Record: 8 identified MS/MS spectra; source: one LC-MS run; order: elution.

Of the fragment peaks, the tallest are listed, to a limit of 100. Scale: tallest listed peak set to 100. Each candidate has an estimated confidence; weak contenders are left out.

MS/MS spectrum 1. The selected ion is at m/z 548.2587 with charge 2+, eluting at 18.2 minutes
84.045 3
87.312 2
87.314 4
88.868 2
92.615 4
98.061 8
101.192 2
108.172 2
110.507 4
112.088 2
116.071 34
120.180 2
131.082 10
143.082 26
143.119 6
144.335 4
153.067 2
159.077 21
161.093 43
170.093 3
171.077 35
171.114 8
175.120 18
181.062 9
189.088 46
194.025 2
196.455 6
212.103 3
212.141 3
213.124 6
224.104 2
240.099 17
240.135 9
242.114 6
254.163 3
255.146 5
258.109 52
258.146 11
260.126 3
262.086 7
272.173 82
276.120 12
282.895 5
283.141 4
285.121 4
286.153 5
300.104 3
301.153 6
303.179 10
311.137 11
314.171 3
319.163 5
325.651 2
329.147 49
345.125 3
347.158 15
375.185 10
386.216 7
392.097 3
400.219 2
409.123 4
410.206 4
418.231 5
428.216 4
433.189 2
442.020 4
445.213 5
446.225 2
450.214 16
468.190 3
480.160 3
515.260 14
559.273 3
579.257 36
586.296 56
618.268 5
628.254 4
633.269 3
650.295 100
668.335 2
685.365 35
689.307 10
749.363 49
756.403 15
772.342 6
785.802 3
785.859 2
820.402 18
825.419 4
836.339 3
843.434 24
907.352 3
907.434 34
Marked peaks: 175.120 y1 +R; 303.179 y2 +Q; 450.214 y3 +M[+15.9949]; 579.257 y4 +E; 650.295 y5 +A; 325.651 y5 2+; 749.363 y6 +V; 375.185 y6 2+; 820.402 y7 +A; 907.434 y8 +S; 189.088 b2 +ST; 276.120 b3 +S; 347.158 b4 +A; 446.225 b5 +V; 286.153 y2-NH3; 386.216 y3-CH4SO; 433.189 y3-NH3; 515.260 y4-CH4SO; 586.296 y5-CH4SO; 633.269 y5-NH3; 685.365 y6-CH4SO; 756.403 y7-CH4SO; 843.434 y8-CH4SO; 445.213 y8-H2O 2+; 171.077 b2-H2O; 258.109 b3-H2O; 329.147 b4-H2O; 428.216 b5-H2O; 161.093 a2; 319.163 a4; 418.231 a5; 131.082 SA-CO internal; 143.119 AV-CO internal; 159.077 SA internal; 171.114 AV internal; 240.135 SAV-H2O internal; 242.114 TSA-H2O internal; 258.146 SAV internal; 260.126 TSA internal; 84.045 immonium E-H2O; 112.088 immonium R-NH3
Top candidate: STSAVAEM[+15.9949]QR
How sure: very strong, 99%
Close rivals: n/a
PTMs: oxidation on M8
Precursor error: +0.2 ppm
Bond coverage: 8 of 9
Measured neutral mass: 1094.503 Da
Stretches of unproven order: S1-T2
Apparently also in the isolation window: NM[+15.9949]M[+15.9949]AAC[+57.0215]DPR, charge 2, m/z 549.21; its peaks: 262.086 b2; 272.173 y2; 409.123 b3; 480.160 b4; 618.268 y5; 689.307 y6; 836.339 y7

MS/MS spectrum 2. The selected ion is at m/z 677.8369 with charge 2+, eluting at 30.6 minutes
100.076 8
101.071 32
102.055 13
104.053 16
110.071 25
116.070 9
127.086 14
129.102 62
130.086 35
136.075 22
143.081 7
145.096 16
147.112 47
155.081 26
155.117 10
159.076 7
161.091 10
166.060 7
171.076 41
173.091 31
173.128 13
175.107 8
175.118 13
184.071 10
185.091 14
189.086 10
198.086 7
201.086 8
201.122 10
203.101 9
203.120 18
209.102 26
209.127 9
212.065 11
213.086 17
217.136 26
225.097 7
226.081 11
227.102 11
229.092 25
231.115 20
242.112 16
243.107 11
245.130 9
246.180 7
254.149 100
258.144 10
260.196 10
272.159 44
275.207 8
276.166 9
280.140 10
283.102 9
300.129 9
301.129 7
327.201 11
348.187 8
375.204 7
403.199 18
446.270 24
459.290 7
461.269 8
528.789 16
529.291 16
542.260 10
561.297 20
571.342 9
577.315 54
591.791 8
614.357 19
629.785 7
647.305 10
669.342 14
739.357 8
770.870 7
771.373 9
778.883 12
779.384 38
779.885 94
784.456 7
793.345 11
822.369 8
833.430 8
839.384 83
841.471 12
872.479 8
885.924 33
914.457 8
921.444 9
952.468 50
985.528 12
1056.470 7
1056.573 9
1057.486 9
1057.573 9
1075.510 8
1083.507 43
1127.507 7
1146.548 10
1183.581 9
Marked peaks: 147.112 y1 +K; 275.207 y2 +K; 446.270 y4 +GN; 561.297 y5 +D; 839.384 y7 +YD; 952.468 y8 +I; 1083.507 y9 +M; 542.260 y9 2+; 591.791 y10 2+ +V; 173.091 b2 +AT; 272.159 b3 +V; 403.199 b4 +M; 129.102 y1-H2O; 130.086 y1-NH3; 155.081 b2-H2O; 254.149 b3-H2O; 145.096 a2; 375.204 a4; 104.053 immonium M; 136.075 immonium Y
Top candidate: ATVMIYDDGNKK
How sure: very strong, 99%
Close rivals: n/a
PTMs: none
Precursor error: -0.4 ppm
Bond coverage: 8 of 11
Measured neutral mass: 1353.659 Da
Stretches of unproven order: A1-T2, Y6-D7, G9-N10

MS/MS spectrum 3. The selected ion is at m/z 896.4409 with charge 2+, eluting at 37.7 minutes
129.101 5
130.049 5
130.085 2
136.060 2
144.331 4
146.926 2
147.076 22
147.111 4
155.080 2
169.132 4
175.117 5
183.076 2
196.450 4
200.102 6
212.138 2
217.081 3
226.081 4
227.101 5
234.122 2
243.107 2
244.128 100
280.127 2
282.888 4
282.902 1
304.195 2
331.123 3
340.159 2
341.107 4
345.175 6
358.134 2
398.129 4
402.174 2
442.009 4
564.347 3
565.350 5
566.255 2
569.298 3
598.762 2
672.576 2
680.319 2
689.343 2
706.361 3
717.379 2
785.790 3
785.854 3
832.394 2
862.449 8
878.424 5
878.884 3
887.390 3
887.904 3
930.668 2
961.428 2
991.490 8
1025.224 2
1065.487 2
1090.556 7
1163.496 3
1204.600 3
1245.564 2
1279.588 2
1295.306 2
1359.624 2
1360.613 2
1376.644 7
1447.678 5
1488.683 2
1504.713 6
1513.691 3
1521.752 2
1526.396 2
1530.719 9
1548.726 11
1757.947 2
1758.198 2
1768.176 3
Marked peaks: 147.076 y1 +Q; 244.128 y2 +P; 345.175 y3 +T; 200.102 b2 +AQ; 569.298 b5 +LQQ; 706.361 b6 +H; 862.449 b8 +GV; 991.490 b9 +E; 1090.556 b10 +V; 1204.600 b11 +N; 1376.644 b13 +GD; 1447.678 b14 +A; 1548.726 b15 +T; 130.049 y1-NH3; 227.101 y2-NH3; 183.076 b2-NH3; 1359.624 b13-NH3; 680.319 b13-NH3 2+; 1530.719 b15-H2O; 358.134 NGDA internal
Top candidate: AQLQQHGVEVNGDATPQ
How sure: strong, 90%
Close rivals: n/a
PTMs: none
Precursor error: +7.0 ppm
Bond coverage: 11 of 16
Measured neutral mass: 1790.867 Da
Stretches of unproven order: A1-Q2, L3-Q5, G7-V8, G12-D13

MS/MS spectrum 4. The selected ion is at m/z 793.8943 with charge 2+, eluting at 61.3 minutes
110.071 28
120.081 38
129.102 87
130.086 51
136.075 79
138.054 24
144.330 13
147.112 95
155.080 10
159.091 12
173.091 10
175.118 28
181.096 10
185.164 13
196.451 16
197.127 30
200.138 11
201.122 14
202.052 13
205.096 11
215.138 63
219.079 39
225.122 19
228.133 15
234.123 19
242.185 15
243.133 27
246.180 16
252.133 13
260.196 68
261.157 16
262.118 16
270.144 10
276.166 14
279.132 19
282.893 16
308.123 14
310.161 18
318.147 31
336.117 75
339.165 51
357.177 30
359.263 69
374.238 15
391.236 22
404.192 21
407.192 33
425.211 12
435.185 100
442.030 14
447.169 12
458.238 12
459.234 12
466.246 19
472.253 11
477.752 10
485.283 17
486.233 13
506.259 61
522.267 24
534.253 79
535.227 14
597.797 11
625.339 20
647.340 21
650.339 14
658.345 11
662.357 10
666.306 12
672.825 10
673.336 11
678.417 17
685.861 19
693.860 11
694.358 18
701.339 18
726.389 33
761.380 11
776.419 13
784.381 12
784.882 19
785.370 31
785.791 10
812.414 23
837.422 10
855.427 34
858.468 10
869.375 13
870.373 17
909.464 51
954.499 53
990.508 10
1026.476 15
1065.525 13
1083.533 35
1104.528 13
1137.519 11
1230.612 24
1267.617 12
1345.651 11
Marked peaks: 147.112 y1 +K; 260.196 y2 +L; 374.238 y3 +N; 625.339 y5 +HN; 726.389 y6 +T; 855.427 y7 +E; 954.499 y8 +V; 477.752 y8 2+; 1083.533 y9 +E; 1230.612 y10 +F; 672.825 y11 2+ +N; 243.133 b2 +EL; 357.177 b3 +N; 129.102 y1-H2O; 130.086 y1-NH3; 242.185 y2-H2O; 837.422 y7-H2O; 1065.525 y9-H2O; 225.122 b2-H2O; 339.165 b3-H2O; 486.233 b4-H2O; 215.138 a2; 784.882 precursor-H2O 2+; 785.370 precursor-NH3 2+; 110.071 immonium H; 120.081 immonium F
Top candidate: ELNFEVETHNNLK
How sure: very strong, 99%
Close rivals: n/a
PTMs: none
Precursor error: +0.3 ppm
Bond coverage: 10 of 12
Measured neutral mass: 1585.774 Da
Stretches of unproven order: E1-L2, H9-N10

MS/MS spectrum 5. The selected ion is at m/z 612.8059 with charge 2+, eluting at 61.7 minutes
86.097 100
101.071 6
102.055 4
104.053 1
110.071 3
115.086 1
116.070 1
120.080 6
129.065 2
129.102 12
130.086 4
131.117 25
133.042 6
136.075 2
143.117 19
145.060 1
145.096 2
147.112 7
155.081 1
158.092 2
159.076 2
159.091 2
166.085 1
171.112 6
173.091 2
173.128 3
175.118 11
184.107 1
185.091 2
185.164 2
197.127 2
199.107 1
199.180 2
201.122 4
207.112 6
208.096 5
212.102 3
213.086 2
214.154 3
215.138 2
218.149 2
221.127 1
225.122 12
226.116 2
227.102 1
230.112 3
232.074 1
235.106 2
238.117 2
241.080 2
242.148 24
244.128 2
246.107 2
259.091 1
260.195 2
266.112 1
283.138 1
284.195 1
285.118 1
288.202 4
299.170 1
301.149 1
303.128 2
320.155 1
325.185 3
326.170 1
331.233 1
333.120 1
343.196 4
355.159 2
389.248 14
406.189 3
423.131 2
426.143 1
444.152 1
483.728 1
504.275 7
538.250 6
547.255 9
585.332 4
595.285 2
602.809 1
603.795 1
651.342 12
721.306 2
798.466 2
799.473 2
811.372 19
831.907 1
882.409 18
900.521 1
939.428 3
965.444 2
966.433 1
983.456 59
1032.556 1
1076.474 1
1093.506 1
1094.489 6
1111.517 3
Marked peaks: 175.118 y1 +R; 288.202 y2 +I; 389.248 y3 +T; 504.275 y4 +D; 651.342 y5 +F; 811.372 y6 +C[+57.0215]; 406.189 y6 2+; 882.409 y7 +A; 983.456 y8 +T; 1111.517 y9 +Q; 242.148 b2 +IQ; 343.196 b3 +T; 158.092 y1-NH3; 965.444 y8-H2O; 966.433 y8-NH3; 1093.506 y9-H2O; 1094.489 y9-NH3; 547.255 y9-H2O 2+; 225.122 b2-NH3; 325.185 b3-H2O; 326.170 b3-NH3; 214.154 a2; 603.795 precursor-H2O 2+; 145.096 TA-CO internal; 155.081 TA-H2O internal; 173.091 TA internal; 197.127 TI-H2O internal; 212.102 QT-H2O internal; 215.138 TI internal; 230.112 QT internal; 232.074 AC[+57.0215] internal; 283.138 QTA-H2O internal; 301.149 QTA internal; 333.120 TAC[+57.0215] internal; 423.131 C[+57.0215]FD internal; 86.097 immonium L/I; 101.071 immonium Q; 120.080 immonium F; 133.042 immonium C(cam)
Top candidate: IQTAC[+57.0215]FDTIR
How sure: very strong, 99%
Close rivals: n/a
PTMs: carbamidomethylation on C5
Precursor error: +0.3 ppm
Bond coverage: 9 of 9
Measured neutral mass: 1223.597 Da
Stretches of unproven order: none

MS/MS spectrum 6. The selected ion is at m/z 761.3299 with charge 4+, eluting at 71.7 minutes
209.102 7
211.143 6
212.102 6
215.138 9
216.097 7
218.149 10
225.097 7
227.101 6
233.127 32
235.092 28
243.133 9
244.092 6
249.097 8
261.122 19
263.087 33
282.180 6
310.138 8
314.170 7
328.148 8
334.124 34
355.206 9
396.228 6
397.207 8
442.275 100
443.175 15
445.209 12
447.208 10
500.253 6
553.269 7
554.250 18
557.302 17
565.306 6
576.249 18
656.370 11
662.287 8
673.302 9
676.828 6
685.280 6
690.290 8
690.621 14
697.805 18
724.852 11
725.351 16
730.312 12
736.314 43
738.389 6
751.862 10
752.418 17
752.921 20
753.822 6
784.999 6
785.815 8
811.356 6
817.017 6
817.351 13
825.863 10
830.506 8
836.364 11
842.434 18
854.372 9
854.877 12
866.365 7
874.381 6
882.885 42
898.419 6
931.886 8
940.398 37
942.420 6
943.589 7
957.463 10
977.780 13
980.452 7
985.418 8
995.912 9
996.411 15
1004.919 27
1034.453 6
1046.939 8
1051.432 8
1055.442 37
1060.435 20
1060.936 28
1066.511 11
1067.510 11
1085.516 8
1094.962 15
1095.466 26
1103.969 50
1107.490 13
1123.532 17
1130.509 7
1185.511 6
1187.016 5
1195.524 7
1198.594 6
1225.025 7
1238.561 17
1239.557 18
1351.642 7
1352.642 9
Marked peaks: 218.149 y2 +AK; 355.206 y3 +H; 1107.490 y9; 554.250 y9 2+; 662.287 y11 2+ +TD; 697.805 y12 2+ +A; 825.863 y14 2+ +QQ; 854.372 y15 2+ +G; 882.885 y16 2+ +G; 940.398 y17 2+ +D; 1004.919 y18 2+ +E; 1055.442 y19 2+ +T; 1103.969 y20 2+ +P; 736.314 y20 3+; 263.087 b2 +MM; 334.124 b3 +A; 447.208 b4 +L; 576.249 b5 +E; 673.302 b6 +P; 836.364 b7 +Y; 1034.453 b9 +PT; 817.351 y14-NH3 2+; 931.886 y17-NH3 2+; 995.912 y18-H2O 2+; 996.411 y18-NH3 2+; 1046.939 y19-NH3 2+; 1094.962 y20-H2O 2+; 1225.025 y22-H2O 2+; 235.092 a2; 209.102 HA internal; 215.138 LE-CO internal; 227.101 EP internal; 233.127 PY-CO internal; 243.133 LE internal; 261.122 PY internal; 310.138 PTE-H2O internal; 314.170 ALE internal; 328.148 PTE internal; 443.175 PTED internal; 445.209 MALE internal; 854.877 y15 2+ isotope; 1095.466 y20-H2O 2+ isotope
Top candidate: MMALEPYPTEDGGQQATDSRGEYC[+57.0215]HAK
How sure: very strong, 99%
Close rivals: n/a
PTMs: carbamidomethylation on C24
Precursor error: -1.6 ppm
Bond coverage: 17 of 26
Measured neutral mass: 3041.290 Da
Stretches of unproven order: T17-D18, S19-C24, A26-K27

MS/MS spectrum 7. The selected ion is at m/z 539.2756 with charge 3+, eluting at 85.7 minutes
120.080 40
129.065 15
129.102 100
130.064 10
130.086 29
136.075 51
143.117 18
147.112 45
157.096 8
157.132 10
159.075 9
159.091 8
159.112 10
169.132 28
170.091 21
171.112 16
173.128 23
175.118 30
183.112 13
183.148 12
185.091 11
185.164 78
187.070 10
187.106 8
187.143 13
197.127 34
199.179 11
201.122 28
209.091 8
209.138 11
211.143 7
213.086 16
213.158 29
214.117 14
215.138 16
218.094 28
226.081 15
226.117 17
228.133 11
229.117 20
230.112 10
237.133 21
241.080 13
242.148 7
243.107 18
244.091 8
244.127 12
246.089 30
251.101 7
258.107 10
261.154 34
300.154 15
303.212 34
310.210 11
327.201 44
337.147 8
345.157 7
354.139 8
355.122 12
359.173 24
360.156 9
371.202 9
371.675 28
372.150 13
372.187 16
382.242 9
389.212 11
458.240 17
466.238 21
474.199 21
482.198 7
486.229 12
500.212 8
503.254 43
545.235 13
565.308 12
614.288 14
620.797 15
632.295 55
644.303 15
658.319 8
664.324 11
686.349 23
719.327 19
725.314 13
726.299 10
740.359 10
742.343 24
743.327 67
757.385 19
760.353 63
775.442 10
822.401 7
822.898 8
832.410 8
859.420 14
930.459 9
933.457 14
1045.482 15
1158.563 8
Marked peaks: 147.112 y1 +K; 261.154 y2 +N; 389.212 y3 +Q; 503.254 y4 +N; 632.295 y5 +E; 760.353 y6 +Q; 859.420 y7 +V; 930.459 y8 +A; 1045.482 y9 +D; 1158.563 y10 +L; 213.158 b2 +LV; 327.201 b3 +N; 458.240 b4 +M; 686.349 b6 +LD; 757.385 b7 +A; 129.102 y1-H2O; 130.086 y1-NH3; 244.127 y2-NH3; 371.202 y3-H2O; 372.187 y3-NH3; 486.229 y4-NH3; 614.288 y5-H2O; 742.343 y6-H2O; 743.327 y6-NH3; 371.675 y6-H2O 2+; 740.359 b7-NH3; 185.164 a2; 300.154 LDA internal; 345.157 VNM internal; 354.139 QEN-H2O internal; 359.173 NML internal; 360.156 MLD internal; 372.150 QEN internal; 474.199 NMLD internal
Top candidate: LVNMLDAVQENQNK
How sure: very strong, 99%
Close rivals: n/a
PTMs: none
Precursor error: +0.9 ppm
Bond coverage: 12 of 13
Measured neutral mass: 1614.805 Da
Stretches of unproven order: L1-V2
Apparently also in the isolation window: HVTQVQTPVLLTLGEDDKR, charge 4, m/z 538.05; its peaks: 175.118 y1; 237.133 b2; 303.212 y2; 466.238 b4; 565.308 b5; 719.327 y6; 832.410 y7; 933.457 y8

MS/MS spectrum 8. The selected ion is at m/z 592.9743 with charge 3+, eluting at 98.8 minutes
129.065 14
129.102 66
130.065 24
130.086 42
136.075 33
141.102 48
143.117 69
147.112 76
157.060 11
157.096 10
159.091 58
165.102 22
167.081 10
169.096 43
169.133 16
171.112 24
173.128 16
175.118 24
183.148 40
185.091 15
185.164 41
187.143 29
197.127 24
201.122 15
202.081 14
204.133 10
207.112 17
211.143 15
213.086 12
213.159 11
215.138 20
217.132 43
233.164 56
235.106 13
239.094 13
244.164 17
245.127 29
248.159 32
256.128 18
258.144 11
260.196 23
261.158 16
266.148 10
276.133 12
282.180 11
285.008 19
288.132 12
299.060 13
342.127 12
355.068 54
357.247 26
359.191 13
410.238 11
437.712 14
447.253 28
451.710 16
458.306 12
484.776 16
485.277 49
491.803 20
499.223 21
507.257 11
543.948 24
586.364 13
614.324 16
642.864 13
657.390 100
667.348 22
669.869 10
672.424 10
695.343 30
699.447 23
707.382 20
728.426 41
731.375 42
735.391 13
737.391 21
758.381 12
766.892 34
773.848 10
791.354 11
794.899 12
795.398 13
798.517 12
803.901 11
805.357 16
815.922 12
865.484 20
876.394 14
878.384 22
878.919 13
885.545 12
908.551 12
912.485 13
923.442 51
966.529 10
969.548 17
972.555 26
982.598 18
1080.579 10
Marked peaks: 147.112 y1 +K; 248.159 y2 +T; 447.253 y4 +AQ; 657.390 y6 +PI; 728.426 y7 +A; 865.484 y8 +H; 966.529 y9 +T; 1080.579 y10 +N; 614.324 y11 2+ +F; 731.375 y13 2+ +SF; 766.892 y14 2+ +A; 543.948 y15 3+ +P; 245.127 b2 +FP; 129.102 y1-H2O; 130.086 y1-NH3; 359.191 y3-NH3; 758.381 y14-NH3 2+; 217.132 a2; 256.128 PAS internal; 282.180 API internal; 410.238 PIAQ internal
Top candidate: FPASFFNTHAPIAQTK
How sure: very strong, 99%
Close rivals: n/a
PTMs: none
Precursor error: +0.9 ppm
Bond coverage: 12 of 15
Measured neutral mass: 1775.901 Da
Stretches of unproven order: S4-F5, P11-I12, A13-Q14

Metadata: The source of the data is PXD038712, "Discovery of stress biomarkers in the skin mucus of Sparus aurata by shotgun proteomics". The sample was sourced from Sparus aurata. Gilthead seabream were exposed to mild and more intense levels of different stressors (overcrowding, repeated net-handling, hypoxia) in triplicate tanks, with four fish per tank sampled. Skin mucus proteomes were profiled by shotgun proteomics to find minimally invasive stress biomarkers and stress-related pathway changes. Conditions of this sample: material: skin mucus; treatment: hypoxia. Proteolysis was carried out with trypsin. Run on Q Exactive.